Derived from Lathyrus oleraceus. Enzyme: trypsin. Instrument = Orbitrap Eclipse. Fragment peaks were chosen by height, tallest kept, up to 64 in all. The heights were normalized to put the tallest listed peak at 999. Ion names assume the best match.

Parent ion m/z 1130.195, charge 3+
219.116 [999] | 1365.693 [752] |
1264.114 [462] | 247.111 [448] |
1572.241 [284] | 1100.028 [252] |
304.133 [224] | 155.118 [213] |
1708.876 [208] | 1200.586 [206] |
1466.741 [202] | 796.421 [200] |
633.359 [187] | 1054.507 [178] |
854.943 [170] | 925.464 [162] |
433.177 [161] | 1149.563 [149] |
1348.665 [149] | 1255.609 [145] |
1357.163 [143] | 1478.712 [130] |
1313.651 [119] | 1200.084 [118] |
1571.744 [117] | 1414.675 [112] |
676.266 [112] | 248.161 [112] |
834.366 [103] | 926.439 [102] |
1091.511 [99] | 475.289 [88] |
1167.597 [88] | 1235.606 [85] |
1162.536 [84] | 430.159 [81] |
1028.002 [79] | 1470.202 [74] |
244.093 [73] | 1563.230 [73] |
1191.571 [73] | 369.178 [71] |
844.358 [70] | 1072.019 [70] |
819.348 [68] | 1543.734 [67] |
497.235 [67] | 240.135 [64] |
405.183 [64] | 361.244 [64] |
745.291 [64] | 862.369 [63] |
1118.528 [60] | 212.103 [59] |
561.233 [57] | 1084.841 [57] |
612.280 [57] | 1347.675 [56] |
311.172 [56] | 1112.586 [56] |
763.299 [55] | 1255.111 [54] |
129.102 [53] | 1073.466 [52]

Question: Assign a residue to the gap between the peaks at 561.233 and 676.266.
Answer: That is a gap of 115.033, so it matches aspartate (D) (residue mass 115.027).

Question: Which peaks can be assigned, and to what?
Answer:
248.161 y2+
361.244 y3+
475.289 y4+
633.359 y6+
796.421 y7+
925.464 y8+
1054.507 y9+
1167.597 y10+
1365.693 y12+
1466.741 y13+
1708.876 y15+
854.943 y15++
1028.002 y19++
1100.028 y21++
1149.563 y22++
1200.084 y23++
1235.606 y24++
1264.114 y25++
1313.651 y26++
1357.163 y27++
1414.675 y28++
1478.712 y30++
1571.744 y32++
247.111 b2+
304.133 b3+
433.177 b4+
561.233 b6+
676.266 b7+
763.299 b8+
862.369 b9+
129.102 y1-H2O+
1347.675 y12-H2O+
1348.665 y12-NH3+
1091.511 y21-NH3++
1191.571 y23-NH3++
1255.111 y25-H2O++
1255.609 y25-NH3++
1470.202 y30-NH3++
1563.230 y32-NH3++
240.135 b3-CH4SO+
369.178 b4-CH4SO+
497.235 b6-CH4SO+
745.291 b8-H2O+
844.358 b9-H2O+
1073.466 b12-H2O+
219.116 a2+
405.183 a4+
834.366 a9+
244.093 int GEG
1200.586 y23++ M+1
1572.241 y32++ M+1

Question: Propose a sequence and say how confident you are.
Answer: M[+15.9949]VGEGADSVGATVGSGSSN[+0.9840]NKTPTLEEYGTNLTK (confidence 95%)